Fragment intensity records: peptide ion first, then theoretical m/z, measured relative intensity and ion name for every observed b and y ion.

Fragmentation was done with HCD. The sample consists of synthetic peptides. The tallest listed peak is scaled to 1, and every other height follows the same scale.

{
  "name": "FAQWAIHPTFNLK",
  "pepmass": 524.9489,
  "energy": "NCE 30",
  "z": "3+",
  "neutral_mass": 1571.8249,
  "mz": [147.11, 219.11, 260.20, 347.17, 360.21, 374.24, 428.74, 485.28, 520.80, 521.31, 604.29, 613.84, 622.36, 677.87, 713.39, 719.41, 856.47, 969.55, 1040.59],
  "rel": [0.34, 0.41, 0.12, 0.12, 0.06, 0.04, 0.34, 0.10, 0.33, 0.22, 0.04, 0.69, 0.11, 0.17, 0.38, 1.00, 0.32, 0.05, 0.15],
  "annotation": ["y1", "b2", "y2", "b3", "y6 2+", "y3", "y7 2+", "y8 2+", "y9 2+", "y4", "b5", "y10 2+", "y5", "y11 2+", "y12 2+", "y6", "y7", "y8", "y9"]
}

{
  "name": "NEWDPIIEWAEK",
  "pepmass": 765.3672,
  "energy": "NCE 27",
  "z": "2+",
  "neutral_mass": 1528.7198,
  "mz": [147.11, 244.09, 276.16, 347.19, 430.17, 493.27, 533.27, 545.20, 550.78, 642.25, 643.82, 662.31, 708.35, 755.34, 775.40, 868.42, 888.48, 985.54, 997.46, 1100.56, 1183.54, 1254.58, 1286.64, 1383.62],
  "rel": [0.02, 0.64, 0.03, 0.06, 0.27, 0.20, 0.11, 0.18, 0.01, 0.01, 0.03, 0.14, 0.01, 0.02, 0.13, 0.02, 0.05, 1.00, 0.01, 0.50, 0.01, 0.01, 0.46, 0.01],
  "annotation": ["y1", "b2", "y2", "y3", "b3", "y8 2+", "y4", "b4", "y9 2+", "b5", "y10 2+", "y5", "y11 2+", "b6", "y6", "b7", "y7", "y8", "b8", "y9", "b9", "b10", "y10", "b11"]
}

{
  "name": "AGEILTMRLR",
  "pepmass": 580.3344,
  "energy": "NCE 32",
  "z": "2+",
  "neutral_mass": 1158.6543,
  "mz": [129.07, 175.12, 258.11, 288.20, 338.70, 371.19, 395.24, 444.30, 451.78, 484.28, 516.31, 544.82, 575.34, 585.32, 676.39, 789.48, 872.47, 902.56, 985.55],
  "rel": [0.22, 0.73, 0.97, 0.15, 0.05, 0.39, 0.21, 0.04, 1.00, 0.08, 0.13, 0.19, 0.12, 0.06, 0.34, 0.33, 0.23, 0.09, 0.22],
  "annotation": ["b2", "y1", "b3", "y2", "y5 2+", "b4", "y6 2+", "y3", "y7 2+", "b5", "y8 2+", "y9 2+", "y4", "b6", "y5", "y6", "b8", "y7", "b9"]
}

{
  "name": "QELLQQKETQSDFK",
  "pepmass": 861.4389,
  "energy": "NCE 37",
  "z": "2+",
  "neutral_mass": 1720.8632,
  "mz": [147.11, 258.11, 294.18, 371.19, 797.41, 854.39, 982.48, 1110.54],
  "rel": [0.74, 0.71, 1.00, 0.82, 0.29, 0.28, 0.27, 0.24],
  "annotation": ["y1", "b2", "y2", "b3", "y13 2+", "y7", "y8", "y9"]
}

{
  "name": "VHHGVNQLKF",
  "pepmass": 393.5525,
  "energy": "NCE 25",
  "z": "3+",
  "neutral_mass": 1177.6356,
  "mz": [166.09, 216.11, 237.13, 265.65, 268.17, 294.18, 322.67, 325.19, 374.19, 386.70, 407.27, 431.21, 471.76, 507.29, 530.28, 535.32, 540.29, 644.33, 649.37, 772.38, 885.47],
  "rel": [1.00, 0.07, 0.13, 0.12, 0.16, 0.26, 0.24, 0.07, 0.14, 0.40, 0.20, 0.36, 0.11, 0.11, 0.26, 0.13, 0.35, 0.09, 0.32, 0.14, 0.11],
  "annotation": ["y1", "b4 2+", "b2", "b5 2+", "y4 2+", "y2", "b6 2+", "y5 2+", "b3", "b7 2+", "y3", "b4", "y8 2+", "b9 2+", "b5", "y4", "y9 2+", "b6", "y5", "b7", "b8"]
}

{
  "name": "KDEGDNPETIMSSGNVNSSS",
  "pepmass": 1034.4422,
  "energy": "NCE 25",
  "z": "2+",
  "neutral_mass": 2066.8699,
  "mz": [394.16, 545.22, 659.26, 664.29, 751.32, 788.33, 837.87, 838.35, 885.36, 938.40, 969.39, 986.41, 1082.48, 1099.49, 1230.53, 1317.56, 1409.62],
  "rel": [0.21, 0.13, 0.37, 0.14, 0.21, 0.16, 0.39, 0.74, 0.30, 0.40, 0.65, 0.36, 0.20, 1.00, 0.52, 0.17, 0.11],
  "annotation": ["y4", "b5", "b6", "y7", "y8", "b15 2+", "b16 2+", "y9", "b8", "b18 2+", "y10", "b9", "y11", "b10", "b11", "b12", "y14"]
}

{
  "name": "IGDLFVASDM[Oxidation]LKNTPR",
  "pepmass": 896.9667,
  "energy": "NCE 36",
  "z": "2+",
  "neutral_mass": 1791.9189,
  "mz": [171.11, 175.12, 272.17, 286.14, 373.22, 399.22, 487.26, 546.29, 615.36, 624.32, 728.44, 875.48, 990.50, 1077.54, 1148.57, 1247.64],
  "rel": [0.03, 0.09, 0.17, 1.00, 0.07, 0.09, 0.12, 0.11, 0.08, 0.03, 0.07, 0.06, 0.03, 0.13, 0.25, 0.13],
  "annotation": ["b2", "y1", "y2", "b3", "y3", "b4", "y4", "b5", "y5", "y11 2+", "y6", "y7", "y8", "y9", "y10", "y11"]
}

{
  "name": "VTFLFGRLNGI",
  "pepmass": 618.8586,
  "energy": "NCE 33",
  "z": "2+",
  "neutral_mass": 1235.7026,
  "mz": [132.10, 189.12, 201.12, 303.17, 348.19, 388.72, 411.24, 416.25, 445.27, 461.28, 518.80, 572.35, 608.34, 629.37, 776.44, 821.47, 889.53, 934.55, 1036.59, 1048.59, 1105.62, 1137.64],
  "rel": [0.02, 0.05, 0.30, 0.04, 0.15, 0.02, 0.01, 0.01, 0.02, 0.04, 0.01, 0.03, 0.01, 0.48, 1.00, 0.03, 0.43, 0.02, 0.46, 0.02, 0.01, 0.08],
  "annotation": ["y1", "y2", "b2", "y3", "b3", "y7 2+", "b7 2+", "y4", "y8 2+", "b4", "y9 2+", "y5", "b5", "y6", "y7", "b7", "y8", "b8", "y9", "b9", "b10", "y10"]
}

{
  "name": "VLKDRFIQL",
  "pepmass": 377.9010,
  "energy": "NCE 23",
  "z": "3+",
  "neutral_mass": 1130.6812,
  "mz": [132.10, 213.16, 260.16, 306.70, 373.24, 380.23, 436.77, 456.28, 460.27, 500.80, 516.81, 612.38, 759.45, 791.44, 872.54],
  "rel": [0.79, 0.51, 0.04, 0.05, 0.16, 0.28, 0.86, 0.02, 0.11, 1.00, 0.14, 0.02, 0.08, 0.01, 0.08],
  "annotation": ["y1", "b2", "y2", "b5 2+", "y3", "b6 2+", "b7 2+", "b4", "y7 2+", "b8 2+", "y8 2+", "b5", "b6", "y6", "b7"]
}

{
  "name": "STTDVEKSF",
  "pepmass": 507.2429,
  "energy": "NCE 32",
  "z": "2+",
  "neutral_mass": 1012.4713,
  "mz": [166.09, 189.09, 253.12, 381.21, 405.16, 510.26, 609.32, 724.35, 825.40],
  "rel": [0.68, 1.00, 0.36, 0.62, 0.14, 0.52, 0.59, 0.64, 0.64],
  "annotation": ["y1", "b2", "y2", "y3", "b4", "y4", "y5", "y6", "y7"]
}